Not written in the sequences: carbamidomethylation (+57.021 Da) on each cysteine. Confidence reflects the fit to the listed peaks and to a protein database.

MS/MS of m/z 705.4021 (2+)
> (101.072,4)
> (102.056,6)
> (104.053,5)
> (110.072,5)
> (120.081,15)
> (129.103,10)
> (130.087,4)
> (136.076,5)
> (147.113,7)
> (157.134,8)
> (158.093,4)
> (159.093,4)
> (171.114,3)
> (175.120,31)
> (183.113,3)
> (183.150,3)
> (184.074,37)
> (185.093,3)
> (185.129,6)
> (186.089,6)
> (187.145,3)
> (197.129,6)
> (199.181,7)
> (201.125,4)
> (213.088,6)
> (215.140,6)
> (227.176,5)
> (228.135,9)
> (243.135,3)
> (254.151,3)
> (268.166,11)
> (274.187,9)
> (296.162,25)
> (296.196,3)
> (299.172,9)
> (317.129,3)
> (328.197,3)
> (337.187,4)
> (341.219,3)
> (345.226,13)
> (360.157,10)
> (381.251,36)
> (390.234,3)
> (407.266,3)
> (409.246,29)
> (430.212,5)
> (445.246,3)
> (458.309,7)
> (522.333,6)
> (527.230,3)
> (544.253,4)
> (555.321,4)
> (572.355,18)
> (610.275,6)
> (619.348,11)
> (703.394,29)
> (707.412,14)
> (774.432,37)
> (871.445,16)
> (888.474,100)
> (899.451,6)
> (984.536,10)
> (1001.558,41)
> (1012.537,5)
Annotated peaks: 175.120 y1 +R; 274.187 y2 +V; 345.226 y3 +A; 458.309 y4 +L; 572.355 y5 +N; 703.394 y6 +M; 774.432 y7 +A; 888.474 y8 +N; 1001.558 y9 +L; 296.162 b3 +(pyro)-QLA; 409.246 b4 +L; 522.333 b5 +L; 707.412 b7 +NA; 158.093 y1-NH3; 328.197 y3-NH3; 555.321 y5-NH3; 871.445 y8-NH3; 984.536 y9-NH3; 619.348 b6-NH3; 197.129 a2; 268.166 a3; 381.251 a4; 157.134 internal-LA-CO; 171.114 internal-AV; 185.129 internal-LA; 186.089 internal-NA; 199.181 internal-LL-CO; 227.176 internal-LL; 228.135 internal-LN; 299.172 internal-LNA; 317.129 internal-NAM; 341.219 internal-LLN; 430.212 internal-LNAM; 101.072 imm(Q); 104.053 imm(M)
Interpretation: (pyro)-QLALLNAMNLAVR (firm)
Monoisotopic mass: 1408.7861 Da
Precursor error: +2.5 ppm
Cleavages seen: 10 of 12
Source protein: Coatomer subunit alpha (NCU10066, Q7S028)
Residues: 1105-1117
Organism: Neurospora crassa
Order taken from the database: Q1-A3

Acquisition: The biological material was derived from Neurospora crassa. Enzyme: trypsin. The measurements were made on Q Exactive.